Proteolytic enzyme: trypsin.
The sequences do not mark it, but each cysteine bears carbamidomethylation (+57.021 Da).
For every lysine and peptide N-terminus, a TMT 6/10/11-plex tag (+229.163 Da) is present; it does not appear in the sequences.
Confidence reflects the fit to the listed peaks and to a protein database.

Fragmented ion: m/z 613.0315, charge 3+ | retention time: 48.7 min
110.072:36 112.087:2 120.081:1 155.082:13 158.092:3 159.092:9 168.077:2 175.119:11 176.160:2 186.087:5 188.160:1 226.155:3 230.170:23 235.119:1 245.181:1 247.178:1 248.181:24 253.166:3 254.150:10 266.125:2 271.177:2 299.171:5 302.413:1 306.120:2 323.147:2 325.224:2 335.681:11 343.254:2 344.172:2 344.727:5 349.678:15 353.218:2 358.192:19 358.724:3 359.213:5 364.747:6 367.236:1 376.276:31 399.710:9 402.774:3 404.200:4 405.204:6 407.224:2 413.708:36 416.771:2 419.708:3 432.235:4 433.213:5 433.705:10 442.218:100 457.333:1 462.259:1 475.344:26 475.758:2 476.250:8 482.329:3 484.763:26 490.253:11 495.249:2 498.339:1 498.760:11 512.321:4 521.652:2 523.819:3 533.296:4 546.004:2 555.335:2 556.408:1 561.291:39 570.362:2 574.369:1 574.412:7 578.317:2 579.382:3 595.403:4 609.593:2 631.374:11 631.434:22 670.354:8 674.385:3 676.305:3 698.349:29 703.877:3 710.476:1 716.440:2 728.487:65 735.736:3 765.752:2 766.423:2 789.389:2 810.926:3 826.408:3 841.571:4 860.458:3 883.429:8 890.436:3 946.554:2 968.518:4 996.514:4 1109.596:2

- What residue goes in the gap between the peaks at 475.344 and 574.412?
  The spacing comes out at 99.068. That corresponds to valine (V), residue mass 99.068.

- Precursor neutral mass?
  Result 1836.073 Da; calc: (m/z − 1.00728) × 3.

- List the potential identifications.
  1) EMAHQGLLPGVVK | 0.99

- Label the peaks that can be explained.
  110.072 = imm(H) | 155.082 = internal PG | 158.092 = internal QG-CO | 186.087 = internal QG | 230.170 = tag ion | 254.150 = internal PGV | 266.125 = internal HQ | 299.171 = internal QGL | 323.147 = internal HQG | 349.678 = b_4²⁺ | 353.218 = internal PGVV | 359.213 = b_1 | 364.747 = y_5²⁺ | 367.236 = internal LPGV | 376.276 = y_1 | 413.708 = b_5²⁺ | 433.213 = b_6-H2O²⁺ | 433.705 = b_6-NH3²⁺ | 442.218 = b_6²⁺ | 457.333 = y_2-H2O | 462.259 = a_2 | 475.344 = y_2 | 490.253 = b_2 | 498.760 = b_7²⁺ | 533.296 = a_3 | 561.291 = b_3 | 574.412 = y_3 | 631.434 = y_4 | 670.354 = a_4 | 698.349 = b_4 | 728.487 = y_5 | 826.408 = b_5 | 841.571 = y_6 | 883.429 = b_6 | 968.518 = a_7 | 996.514 = b_7 | 1109.596 = b_8